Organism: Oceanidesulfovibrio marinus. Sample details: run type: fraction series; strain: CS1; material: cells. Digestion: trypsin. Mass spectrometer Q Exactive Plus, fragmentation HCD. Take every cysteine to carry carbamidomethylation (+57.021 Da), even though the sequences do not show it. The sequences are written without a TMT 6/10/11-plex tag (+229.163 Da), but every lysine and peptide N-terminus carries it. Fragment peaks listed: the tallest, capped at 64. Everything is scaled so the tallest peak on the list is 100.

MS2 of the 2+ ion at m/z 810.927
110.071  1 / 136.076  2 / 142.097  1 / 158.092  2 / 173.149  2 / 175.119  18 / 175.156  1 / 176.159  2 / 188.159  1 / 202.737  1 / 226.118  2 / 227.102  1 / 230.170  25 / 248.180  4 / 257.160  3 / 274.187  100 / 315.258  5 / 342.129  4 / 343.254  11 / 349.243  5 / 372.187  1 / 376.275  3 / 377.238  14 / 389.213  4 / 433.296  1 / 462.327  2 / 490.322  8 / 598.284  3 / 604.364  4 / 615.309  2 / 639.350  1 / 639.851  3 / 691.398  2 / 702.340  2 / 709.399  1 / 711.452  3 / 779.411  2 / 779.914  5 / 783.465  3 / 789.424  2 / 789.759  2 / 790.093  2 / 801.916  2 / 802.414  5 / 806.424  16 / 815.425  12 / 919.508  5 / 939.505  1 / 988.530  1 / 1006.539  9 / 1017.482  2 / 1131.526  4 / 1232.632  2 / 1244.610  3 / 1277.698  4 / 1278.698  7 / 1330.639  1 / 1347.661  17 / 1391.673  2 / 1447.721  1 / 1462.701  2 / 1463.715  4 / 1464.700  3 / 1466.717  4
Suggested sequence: FINSDLSPEDVR
P(correct): 0.99
Modified residues: only the fixed ones | Calculated mass: 1619.8358 Da | Explained intensity: 75% | Backbone bonds with an ion: 10 of 11 | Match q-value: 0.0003 | Measured neutral mass: 1619.839 Da | Specificity: one end was not made by the enzyme | Stretches of unproven order: P8-E9
Explained peaks:
158.09 → y1-NH3
175.12 → y1
227.10 → internal PE
230.17 → intact tag
257.16 → y2-NH3
274.19 → y2
342.13 → internal PED
349.24 → a1
372.19 → y3-NH3
377.24 → b1
389.21 → y3
462.33 → a2
490.32 → b2
598.28 → y5-NH3
604.36 → b3
615.31 → y5
691.40 → b4
702.34 → y6
801.92 → parent-H2O 2+
802.41 → parent-NH3 2+
806.42 → b5
815.43 → y7
919.51 → b6
988.53 → b7-H2O
1006.54 → b7
1017.48 → y9
1131.53 → y10
1232.63 → b9
1244.61 → y11
1330.64 → b10-NH3
1347.66 → b10